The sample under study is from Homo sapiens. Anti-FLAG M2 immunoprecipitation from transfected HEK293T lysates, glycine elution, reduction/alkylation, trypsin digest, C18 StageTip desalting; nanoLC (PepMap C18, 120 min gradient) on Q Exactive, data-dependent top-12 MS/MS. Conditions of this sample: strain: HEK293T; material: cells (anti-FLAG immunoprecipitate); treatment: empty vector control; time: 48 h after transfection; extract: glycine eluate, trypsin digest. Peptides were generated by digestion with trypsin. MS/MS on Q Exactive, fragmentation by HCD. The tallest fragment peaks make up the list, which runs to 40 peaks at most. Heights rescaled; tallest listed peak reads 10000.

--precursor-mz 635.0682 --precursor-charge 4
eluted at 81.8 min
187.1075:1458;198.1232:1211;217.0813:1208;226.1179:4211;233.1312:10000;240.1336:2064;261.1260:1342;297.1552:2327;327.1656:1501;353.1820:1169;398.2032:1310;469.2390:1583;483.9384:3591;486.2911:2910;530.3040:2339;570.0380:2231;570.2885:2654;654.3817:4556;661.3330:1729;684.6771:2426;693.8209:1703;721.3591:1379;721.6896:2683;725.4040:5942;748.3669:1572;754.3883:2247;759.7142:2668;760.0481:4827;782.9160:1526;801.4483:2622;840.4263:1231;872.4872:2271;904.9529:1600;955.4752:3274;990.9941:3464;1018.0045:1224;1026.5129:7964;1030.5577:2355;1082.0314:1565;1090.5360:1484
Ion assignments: y5 = 530.3040; y7 +SH = 754.3883; y13 2+ = 725.4040; y13 3+ = 483.9384; y14 2+ +D = 782.9160; y15 2+ +D = 840.4263; y16 2+ +E = 904.9529; y17 2+ +T = 955.4752; y18 2+ +A = 990.9941; y19 2+ +A = 1026.5129; y19 3+ = 684.6771; y20 2+ +Q = 1090.5360; y21 3+ +P = 759.7142; y21 4+ = 570.0380; b2 +M[Oxidation]L = 261.1260; y19-NH3 2+ = 1018.0045; y20-NH3 2+ = 1082.0314; a2 = 233.1312; PQ-CO internal = 198.1232; PQ internal = 226.1179; PQA internal = 297.1552; PQAAT internal = 469.2390; y21 4+ isotope = 570.2885; y21 3+ isotope = 760.0481
Hits:
1) M[Oxidation]LPQAATEDDIRGQLQSHGVQAR, 99%
Modified residues: oxidation on M1
Molecular formula: C104H173N35O37S
Precursor error: -0.6 ppm
Bond coverage: 11 of 22
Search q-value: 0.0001
Protein: RNA-binding protein 10 (RBM10, P98175)
Residues: 135-157
Organism: Homo sapiens
Measured neutral mass: 2536.244 Da
Residues the ladder does not order: M1-L2, I11-Q16, S17-H18, G19-R23